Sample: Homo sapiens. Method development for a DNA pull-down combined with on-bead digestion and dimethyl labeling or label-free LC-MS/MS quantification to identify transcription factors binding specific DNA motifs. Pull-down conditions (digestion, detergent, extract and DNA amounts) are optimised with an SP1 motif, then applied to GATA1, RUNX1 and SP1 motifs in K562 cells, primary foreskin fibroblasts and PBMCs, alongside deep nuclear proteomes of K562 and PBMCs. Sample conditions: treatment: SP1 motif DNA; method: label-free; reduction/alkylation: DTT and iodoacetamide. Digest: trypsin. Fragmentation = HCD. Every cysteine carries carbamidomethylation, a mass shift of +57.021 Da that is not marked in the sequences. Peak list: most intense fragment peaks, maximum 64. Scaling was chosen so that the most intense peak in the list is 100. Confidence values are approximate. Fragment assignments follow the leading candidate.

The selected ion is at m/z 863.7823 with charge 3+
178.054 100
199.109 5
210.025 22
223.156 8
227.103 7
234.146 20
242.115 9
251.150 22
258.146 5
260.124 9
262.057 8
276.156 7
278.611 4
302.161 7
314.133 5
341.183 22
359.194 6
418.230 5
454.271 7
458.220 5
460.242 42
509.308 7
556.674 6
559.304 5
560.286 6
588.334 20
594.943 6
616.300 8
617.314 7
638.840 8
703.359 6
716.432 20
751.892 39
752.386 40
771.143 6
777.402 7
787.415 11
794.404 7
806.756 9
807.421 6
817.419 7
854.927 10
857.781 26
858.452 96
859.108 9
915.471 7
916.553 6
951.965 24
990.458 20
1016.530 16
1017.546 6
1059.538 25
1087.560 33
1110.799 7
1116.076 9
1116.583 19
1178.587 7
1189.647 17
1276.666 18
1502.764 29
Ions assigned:
y2 +SK	234.146
y4 +PE	460.242
y5 +K	588.334
y6 +K	716.432
y8 +TV	916.553
y9^2+ +T	509.308
y11 +GD	1189.647
y12 +S	1276.666
y12^2+	638.840
y13^2+ +E	703.359
y14 +P	1502.764
y14^2+	751.892
y15^2+ +A	787.415
y18^2+ +DDV	951.965
y20^2+ +SK	1059.538
y21^2+ +L	1116.076
b3 +TAS	260.124
b4 +V	359.194
b6 +LS	559.304
b10	1016.530
b11 +A	1087.560
b23^2+	1178.587
b3-H2O	242.115
b4-H2O	341.183
b5-H2O	454.271
p-H2O^3+	857.781
int. PE-CO	199.109
int. PE	227.103
int. ASV	258.146
int. PES	314.133
y21^2+ isotope	1116.583
Putative IDs:
1) TASVLSKDDVAPESGDTTVKKPESK (confidence 99%)
Molecular formula: C109H185N29O43
Monoisotopic mass: 2588.3181 Da
Precursor mass error: +2.7 ppm
Share of listed intensity explained: 51%
Bond coverage: 16 of 24
From protein: Ribosomal L1 domain-containing protein 1 (RSL1D1, O76021)
Residues: 312-336
Observed mass: 2588.325 Da
Order taken from the database: T1-S3, D8-V10, G15-D16, T18-V19, P22-E23, S24-K25